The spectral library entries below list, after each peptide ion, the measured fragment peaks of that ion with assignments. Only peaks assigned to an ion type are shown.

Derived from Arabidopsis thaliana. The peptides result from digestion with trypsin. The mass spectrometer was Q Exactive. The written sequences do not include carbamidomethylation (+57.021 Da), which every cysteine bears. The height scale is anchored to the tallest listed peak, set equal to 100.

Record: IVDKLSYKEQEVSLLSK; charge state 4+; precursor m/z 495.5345
    347.233, 42 y3
    456.286, 17 b4
    460.309, 11 y4
    551.313, 37 y14^3
    580.827, 26 y10^2
    589.662, 35 y15^3
    622.677, 65 y16^3
    646.424, 24 y6
    653.357, 22 y11-H2O^2
    662.358, 23 y11^2
    667.362, 17 b11^2
    696.870, 16 y12-H2O^2
    705.881, 100 y12^2
    753.415, 16 y13-H2O^2
    762.421, 83 y13^2
    775.460, 27 y7
    819.452, 8 b7
    826.463, 25 y14^2
    903.515, 15 y8
    1032.563, 51 y9
How sure: very high, 99%